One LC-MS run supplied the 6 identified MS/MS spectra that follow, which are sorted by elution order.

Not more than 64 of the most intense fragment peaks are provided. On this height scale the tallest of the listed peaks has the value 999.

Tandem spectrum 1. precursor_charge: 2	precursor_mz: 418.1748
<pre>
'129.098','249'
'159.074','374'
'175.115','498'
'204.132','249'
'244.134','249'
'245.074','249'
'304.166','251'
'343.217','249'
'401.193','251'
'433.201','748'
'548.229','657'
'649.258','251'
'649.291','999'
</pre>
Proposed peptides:
* DATDEER (0.99)
Peak assignments:
m/z 159.074: a2+
m/z 175.115: y1+
m/z 245.074: internal DE
m/z 304.166: y2+
m/z 433.201: y3+
m/z 548.229: y4+
m/z 649.291: y5+

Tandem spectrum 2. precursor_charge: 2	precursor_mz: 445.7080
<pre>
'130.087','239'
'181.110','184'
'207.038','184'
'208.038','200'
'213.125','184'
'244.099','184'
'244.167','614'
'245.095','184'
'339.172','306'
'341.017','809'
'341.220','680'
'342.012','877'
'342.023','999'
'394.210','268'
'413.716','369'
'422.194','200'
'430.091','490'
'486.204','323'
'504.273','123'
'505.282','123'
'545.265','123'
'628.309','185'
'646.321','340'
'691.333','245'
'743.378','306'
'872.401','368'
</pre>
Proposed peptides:
* M(ox)PTGM(ox)PPK (0.99)
Peak assignments:
m/z 130.087: y1-NH3+
m/z 244.167: y2+
m/z 245.095: b2+
m/z 339.172: b4-CH4SO+
m/z 341.220: y3+
m/z 413.716: prec-CH4SO++
m/z 486.204: b5-CH4SO+
m/z 545.265: y5+
m/z 628.309: y6-H2O+
m/z 646.321: y6+
m/z 743.378: y7+

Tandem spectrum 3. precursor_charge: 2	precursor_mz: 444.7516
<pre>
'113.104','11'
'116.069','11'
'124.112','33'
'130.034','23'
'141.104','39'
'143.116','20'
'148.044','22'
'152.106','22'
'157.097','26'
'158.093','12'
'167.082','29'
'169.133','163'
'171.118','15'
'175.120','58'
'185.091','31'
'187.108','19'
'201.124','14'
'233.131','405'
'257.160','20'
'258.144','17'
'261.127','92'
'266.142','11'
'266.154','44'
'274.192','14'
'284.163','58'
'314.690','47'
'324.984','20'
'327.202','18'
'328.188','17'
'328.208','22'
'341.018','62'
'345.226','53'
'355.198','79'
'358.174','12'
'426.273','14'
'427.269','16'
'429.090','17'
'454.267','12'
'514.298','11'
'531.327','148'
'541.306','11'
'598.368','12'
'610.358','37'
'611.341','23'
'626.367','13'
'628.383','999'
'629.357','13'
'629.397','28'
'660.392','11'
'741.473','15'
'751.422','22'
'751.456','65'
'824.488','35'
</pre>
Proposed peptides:
* M(ox)LPSVAVR (0.99)
Peak assignments:
m/z 157.097: internal PS-CO
m/z 158.093: y1-NH3+
m/z 167.082: internal PS-H2O
m/z 175.120: y1+
m/z 185.091: internal PS
m/z 187.108: internal SV
m/z 233.131: a2+
m/z 257.160: y2-NH3+
m/z 258.144: internal SVA
m/z 261.127: b2+
m/z 266.154: internal PSV-H2O
m/z 274.192: y2+
m/z 284.163: internal PSV
m/z 314.690: y6++
m/z 345.226: y3+
m/z 355.198: internal PSVA
m/z 358.174: b3+
m/z 427.269: y4-NH3+
m/z 454.267: internal PSVAV
m/z 514.298: y5-NH3+
m/z 531.327: y5+
m/z 610.358: y6-H2O+
m/z 611.341: y6-NH3+
m/z 628.383: y6+
m/z 629.397: y6+ 13C
m/z 741.473: y7+

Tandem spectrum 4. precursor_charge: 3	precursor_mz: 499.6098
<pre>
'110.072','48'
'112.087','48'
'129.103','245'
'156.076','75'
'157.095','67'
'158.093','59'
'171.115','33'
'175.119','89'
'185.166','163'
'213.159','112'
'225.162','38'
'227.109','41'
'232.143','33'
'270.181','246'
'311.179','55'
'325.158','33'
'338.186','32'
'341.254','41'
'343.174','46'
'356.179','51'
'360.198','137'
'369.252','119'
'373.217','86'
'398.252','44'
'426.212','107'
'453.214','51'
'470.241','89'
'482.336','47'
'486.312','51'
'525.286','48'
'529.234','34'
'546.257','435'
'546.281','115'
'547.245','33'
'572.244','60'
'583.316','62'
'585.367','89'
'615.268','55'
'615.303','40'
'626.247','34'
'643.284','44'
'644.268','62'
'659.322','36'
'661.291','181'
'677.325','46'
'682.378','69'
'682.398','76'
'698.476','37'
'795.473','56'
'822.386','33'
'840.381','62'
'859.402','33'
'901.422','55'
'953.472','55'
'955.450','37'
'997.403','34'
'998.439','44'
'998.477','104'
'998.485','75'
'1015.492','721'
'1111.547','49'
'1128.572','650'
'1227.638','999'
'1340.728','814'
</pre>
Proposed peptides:
* GVIVIPTRDGEQGR (0.99)
Peak assignments:
m/z 112.087: immonium R-NH3
m/z 129.103: a2+
m/z 157.095: b2+
m/z 158.093: y1-NH3+
m/z 175.119: y1+
m/z 185.166: internal VI-CO
m/z 213.159: internal VI
m/z 232.143: y2+
m/z 270.181: b3+
m/z 341.254: a4+
m/z 343.174: y3-NH3+
m/z 360.198: y3+
m/z 369.252: b4+
m/z 470.241: internal PTRD
m/z 482.336: b5+
m/z 529.234: y5-NH3+
m/z 546.257: y5+
m/z 643.284: y6-H2O+
m/z 644.268: y6-NH3+
m/z 661.291: y6+
m/z 901.422: y8-NH3+
m/z 998.477: y9-NH3+
m/z 1015.492: y9+
m/z 1111.547: y10-NH3+
m/z 1128.572: y10+
m/z 1227.638: y11+
m/z 1340.728: y12+

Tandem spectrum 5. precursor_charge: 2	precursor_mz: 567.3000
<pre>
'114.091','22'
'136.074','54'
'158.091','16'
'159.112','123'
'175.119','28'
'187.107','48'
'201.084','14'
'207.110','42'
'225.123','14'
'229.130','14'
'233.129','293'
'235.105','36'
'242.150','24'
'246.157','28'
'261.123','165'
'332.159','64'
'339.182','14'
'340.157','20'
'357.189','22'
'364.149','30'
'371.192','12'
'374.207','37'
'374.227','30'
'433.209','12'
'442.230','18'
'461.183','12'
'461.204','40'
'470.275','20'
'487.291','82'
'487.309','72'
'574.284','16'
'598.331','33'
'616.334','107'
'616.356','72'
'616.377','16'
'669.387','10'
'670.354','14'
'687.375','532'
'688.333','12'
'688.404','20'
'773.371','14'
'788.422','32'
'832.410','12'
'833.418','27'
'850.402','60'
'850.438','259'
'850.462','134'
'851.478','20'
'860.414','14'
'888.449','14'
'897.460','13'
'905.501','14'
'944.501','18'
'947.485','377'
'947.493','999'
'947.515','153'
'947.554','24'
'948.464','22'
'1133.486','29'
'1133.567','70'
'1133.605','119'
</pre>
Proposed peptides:
* SVPYAELQAR (0.99)
Peak assignments:
m/z 136.074: immonium Y
m/z 158.091: y1-NH3+
m/z 159.112: a2+
m/z 175.119: y1+
m/z 187.107: b2+
m/z 201.084: internal AE
m/z 207.110: internal YA-CO
m/z 229.130: y2-NH3+
m/z 233.129: internal PY-CO
m/z 235.105: internal YA
m/z 242.150: internal LQ
m/z 246.157: y2+
m/z 261.123: internal PY
m/z 332.159: internal PYA
m/z 357.189: y3-NH3+
m/z 364.149: internal YAE
m/z 371.192: internal ELQ
m/z 374.207: y3+
m/z 442.230: internal AELQ
m/z 461.204: internal PYAE
m/z 470.275: y4-NH3+
m/z 487.291: y4+
m/z 574.284: internal PYAEL
m/z 598.331: y5-H2O+
m/z 616.334: y5+
m/z 669.387: y6-H2O+
m/z 670.354: y6-NH3+
m/z 687.375: y6+
m/z 832.410: y7-H2O+
m/z 833.418: y7-NH3+
m/z 850.438: y7+
m/z 888.449: b8+
m/z 947.493: y8+
m/z 1133.605: prec+

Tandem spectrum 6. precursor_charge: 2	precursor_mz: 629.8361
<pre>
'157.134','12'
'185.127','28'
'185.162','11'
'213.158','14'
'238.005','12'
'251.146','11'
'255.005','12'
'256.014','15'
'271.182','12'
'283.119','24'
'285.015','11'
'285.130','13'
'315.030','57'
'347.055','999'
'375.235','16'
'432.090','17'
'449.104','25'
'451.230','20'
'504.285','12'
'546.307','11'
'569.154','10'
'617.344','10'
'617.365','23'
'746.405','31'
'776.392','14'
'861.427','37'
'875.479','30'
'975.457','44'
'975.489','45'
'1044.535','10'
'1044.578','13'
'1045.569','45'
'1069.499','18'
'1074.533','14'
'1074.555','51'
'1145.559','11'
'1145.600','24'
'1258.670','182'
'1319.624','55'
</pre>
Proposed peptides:
* IAVNDELESLR (0.90)
Peak assignments:
m/z 157.134: a2+
m/z 185.127: b2+
m/z 271.182: y2-NH3+
m/z 375.235: y3+
m/z 504.285: y4+
m/z 617.365: y5+
m/z 746.405: y6+
m/z 861.427: y7+
m/z 975.489: y8+
m/z 1074.533: y9+
m/z 1145.600: y10+
m/z 1258.670: prec+

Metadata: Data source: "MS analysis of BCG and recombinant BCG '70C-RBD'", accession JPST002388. The study checks expression of a recombinant fusion protein (MPB70 C-terminal region with the SARS-CoV-2 spike receptor-binding domain) in Mycobacterium bovis BCG. Culture filtrate and cell lysate of parental BCG and recombinant BCG 70C-RBD were separated by SDS-PAGE, and bands near 40 and 60 kDa were analysed by LC-MS/MS. Conditions of this sample: organism: Mycobacterium bovis BCG; medium: Sauton medium; extract: SDS-PAGE gel band, in-gel trypsin digest. Peptides were produced with trypsin as the protease. Mass spectrometer: TripleTOF 5600.